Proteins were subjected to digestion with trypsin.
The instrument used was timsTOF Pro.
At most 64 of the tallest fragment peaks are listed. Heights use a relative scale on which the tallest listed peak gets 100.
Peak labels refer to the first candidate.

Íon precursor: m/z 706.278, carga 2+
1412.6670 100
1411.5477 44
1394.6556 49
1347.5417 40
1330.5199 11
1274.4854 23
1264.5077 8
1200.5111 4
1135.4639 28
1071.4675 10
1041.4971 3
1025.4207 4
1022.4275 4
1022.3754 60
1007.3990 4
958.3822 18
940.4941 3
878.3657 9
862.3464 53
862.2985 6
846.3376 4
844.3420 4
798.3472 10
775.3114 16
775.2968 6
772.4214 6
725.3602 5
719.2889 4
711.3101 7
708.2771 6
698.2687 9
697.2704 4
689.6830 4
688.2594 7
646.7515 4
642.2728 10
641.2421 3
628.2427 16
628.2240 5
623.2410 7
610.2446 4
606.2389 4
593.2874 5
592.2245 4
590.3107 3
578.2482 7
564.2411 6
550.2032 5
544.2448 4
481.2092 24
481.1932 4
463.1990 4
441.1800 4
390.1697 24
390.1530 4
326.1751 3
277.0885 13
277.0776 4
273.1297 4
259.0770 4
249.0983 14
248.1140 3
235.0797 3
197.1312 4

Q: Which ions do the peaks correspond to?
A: y4 at 481.2092, y5 at 628.2427, y6 at 775.3114, y7 at 862.3464, y8 at 1022.3754, y9 at 1135.4639, y10 at 1264.5077, b2 at 277.0885, b3 at 390.1697, b4 at 550.2032, y4-18 at 463.1990, y7-64 at 798.3472, y7-18 at 844.3420, y8-64 at 958.3822, y9-64 at 1071.4675, y10-64 at 1200.5111, b2-18 at 259.0770, b3-64 at 326.1751, precursor-18^2 at 697.2704, precursor at 1411.5477

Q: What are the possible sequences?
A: {"M[Oxidation]ELC[Carbamidomethyl]SFM[Oxidation]SC[Carbamidomethyl]SK": "very strong"}

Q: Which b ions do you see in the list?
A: b2, b3 and b4.